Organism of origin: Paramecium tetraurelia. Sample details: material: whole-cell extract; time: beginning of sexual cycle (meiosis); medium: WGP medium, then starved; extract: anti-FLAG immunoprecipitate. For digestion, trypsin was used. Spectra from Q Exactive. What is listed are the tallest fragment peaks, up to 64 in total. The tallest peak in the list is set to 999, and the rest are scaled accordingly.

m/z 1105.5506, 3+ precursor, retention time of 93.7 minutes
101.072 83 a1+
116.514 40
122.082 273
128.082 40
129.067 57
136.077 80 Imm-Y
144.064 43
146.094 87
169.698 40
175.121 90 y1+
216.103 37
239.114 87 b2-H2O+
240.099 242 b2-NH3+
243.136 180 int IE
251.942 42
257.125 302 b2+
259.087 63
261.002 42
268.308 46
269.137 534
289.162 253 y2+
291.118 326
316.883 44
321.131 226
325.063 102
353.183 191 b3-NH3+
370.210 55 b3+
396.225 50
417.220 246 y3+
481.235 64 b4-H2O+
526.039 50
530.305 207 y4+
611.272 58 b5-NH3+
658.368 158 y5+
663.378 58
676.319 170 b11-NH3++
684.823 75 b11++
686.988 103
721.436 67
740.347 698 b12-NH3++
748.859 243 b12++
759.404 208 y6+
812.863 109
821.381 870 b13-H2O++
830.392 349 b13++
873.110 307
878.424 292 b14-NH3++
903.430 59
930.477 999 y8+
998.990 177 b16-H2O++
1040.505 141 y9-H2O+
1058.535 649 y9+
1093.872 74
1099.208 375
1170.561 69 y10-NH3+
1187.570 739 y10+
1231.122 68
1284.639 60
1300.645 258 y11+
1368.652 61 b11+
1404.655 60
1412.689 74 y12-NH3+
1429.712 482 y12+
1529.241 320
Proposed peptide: QQIEEEVNRNQQYLIELEQGNTQLQNR (almost certain)
Modifications: none; Mass error: +0.4 ppm; Source protein: Uncharacterized protein (GSPATT00010783001, A0CUZ8); Measured neutral mass: 3313.630 Da; Order taken from the database: E4-Q11, G20-N21